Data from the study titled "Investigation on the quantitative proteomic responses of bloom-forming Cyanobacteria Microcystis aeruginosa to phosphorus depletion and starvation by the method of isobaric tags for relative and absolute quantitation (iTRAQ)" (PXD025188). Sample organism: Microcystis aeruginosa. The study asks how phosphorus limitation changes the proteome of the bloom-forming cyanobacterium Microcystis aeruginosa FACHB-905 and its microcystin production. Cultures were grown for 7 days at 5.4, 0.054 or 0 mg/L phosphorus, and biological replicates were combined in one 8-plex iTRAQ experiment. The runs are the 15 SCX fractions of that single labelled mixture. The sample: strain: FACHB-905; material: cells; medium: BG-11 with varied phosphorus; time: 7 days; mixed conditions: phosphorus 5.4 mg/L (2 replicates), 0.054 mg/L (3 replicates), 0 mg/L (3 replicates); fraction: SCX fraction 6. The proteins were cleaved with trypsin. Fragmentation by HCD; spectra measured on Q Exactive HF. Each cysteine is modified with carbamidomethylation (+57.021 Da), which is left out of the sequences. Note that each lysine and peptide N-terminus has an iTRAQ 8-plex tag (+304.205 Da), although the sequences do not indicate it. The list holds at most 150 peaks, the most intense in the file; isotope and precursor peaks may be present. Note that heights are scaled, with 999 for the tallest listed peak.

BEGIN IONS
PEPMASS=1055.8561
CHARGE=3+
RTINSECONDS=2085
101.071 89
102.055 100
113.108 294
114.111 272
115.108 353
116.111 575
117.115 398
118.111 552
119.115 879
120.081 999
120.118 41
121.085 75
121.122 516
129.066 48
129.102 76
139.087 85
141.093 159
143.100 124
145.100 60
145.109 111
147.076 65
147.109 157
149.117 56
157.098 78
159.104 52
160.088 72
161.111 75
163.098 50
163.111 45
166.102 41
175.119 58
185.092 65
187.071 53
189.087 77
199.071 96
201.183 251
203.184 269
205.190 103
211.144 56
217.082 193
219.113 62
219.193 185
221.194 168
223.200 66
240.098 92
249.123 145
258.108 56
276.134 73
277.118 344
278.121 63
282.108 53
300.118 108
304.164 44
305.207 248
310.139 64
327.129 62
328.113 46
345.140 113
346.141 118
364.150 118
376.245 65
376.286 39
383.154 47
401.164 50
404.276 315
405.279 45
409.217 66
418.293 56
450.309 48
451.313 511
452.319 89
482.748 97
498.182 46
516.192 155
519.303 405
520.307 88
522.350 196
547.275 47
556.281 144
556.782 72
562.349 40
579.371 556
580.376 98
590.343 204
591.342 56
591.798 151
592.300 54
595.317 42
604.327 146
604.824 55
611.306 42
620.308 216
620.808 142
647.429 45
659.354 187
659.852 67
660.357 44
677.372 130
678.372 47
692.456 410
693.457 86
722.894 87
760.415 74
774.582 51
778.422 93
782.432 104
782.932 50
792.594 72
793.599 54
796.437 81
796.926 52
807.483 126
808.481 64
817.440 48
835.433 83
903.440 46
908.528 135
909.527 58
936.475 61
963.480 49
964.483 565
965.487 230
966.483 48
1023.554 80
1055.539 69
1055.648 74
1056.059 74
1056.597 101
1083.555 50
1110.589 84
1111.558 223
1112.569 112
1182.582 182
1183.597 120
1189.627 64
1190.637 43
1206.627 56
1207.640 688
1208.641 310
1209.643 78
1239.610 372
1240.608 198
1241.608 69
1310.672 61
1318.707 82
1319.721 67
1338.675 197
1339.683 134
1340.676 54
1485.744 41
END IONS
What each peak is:
- 451.313: y1+ +K
- 522.350: y2+ +A
- 579.371: y3+ +G
- 692.456: y4+ +L
- 807.483: y5+ +D
- 908.528: y6+ +T
- 1023.554: y7+ +D
- 1110.589: y8+ +S
- 1207.640: y9+ +P
- 604.327: y9++
- 404.276: b1+ +V
- 519.303: b2+ +D
- 590.343: b3+ +A
- 677.372: b4+ +S
- 778.422: b5+ +T
- 835.433: b6+ +G
- 964.483: b7+ +E
- 1111.558: b8+ +F
- 1182.582: b9+ +A
- 1239.610: b10+ +G
- 1338.675: b11+ +V
- 1485.744: b12+ +F
- 547.275: y8-NH3++
- 1189.627: y9-H2O+
- 595.317: y9-H2O++
- 659.354: b4-H2O+
- 760.415: b5-H2O+
- 817.440: b6-H2O+
- 376.286: a1+
- 562.349: a3+
- 1083.555: a8+
- 1310.672: a11+
- 129.066: internal AG
- 129.102: internal GV-CO
- 157.098: internal GV
- 185.092: internal PS
- 187.071: internal DA
- 189.087: internal ST
- 199.071: internal ES-H2O
- 217.082: internal ES
- 219.113: internal FA
- 240.098: internal EQ-H2O
- 249.123: internal EF-CO
- 258.108: internal EQ
- 276.134: internal FAG
- 277.118: internal EF
- 282.108: internal PSD-H2O
- 300.118: internal PSD
- 304.164: internal GVF
- 327.129: internal SEQ-H2O
- 345.140: internal SEQ
- 364.150: internal FES
- 401.164: internal PSDT
- 516.192: internal PSDTD
- 101.071: imm. Q
- 102.055: imm. E
- 113.108: tag reporter
- 114.111: tag reporter
- 115.108: tag reporter
- 116.111: tag reporter
- 117.115: tag reporter
- 118.111: tag reporter
- 119.115: tag reporter
- 120.118: tag reporter
- 121.122: tag reporter
- 278.121: internal EF iso1
- 405.279: b1+ iso1
- 452.319: y1+ iso1
- 520.307: b2+ iso1
- 580.376: y3+ iso1
- 591.342: b3+ iso1
- 604.824: y9++ iso1
- 660.357: b4-H2O+ iso1
- 678.372: b4+ iso1
- 693.457: y4+ iso1
- 808.481: y5+ iso1
- 909.527: y6+ iso1
- 965.487: b7+ iso1
- 966.483: b7+ iso2
- 1112.569: b8+ iso1
- 1190.637: y9-H2O+ iso1
- 1208.641: y9+ iso1
- 1209.643: y9+ iso2
- 1240.608: b10+ iso1
- 1241.608: b10+ iso2
- 1339.683: b11+ iso1
- 1340.676: b11+ iso2
First choice: VDASTGEFAGVFESEQPSDTDLGAK
Reliability: 0.99
Mass error: -4.6 ppm | Intensity explained: 69% | Bonds covered: 21 of 24 | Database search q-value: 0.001 | Protein's organism: Microcystis aeruginosa | Stretches of unproven order: E13-Q16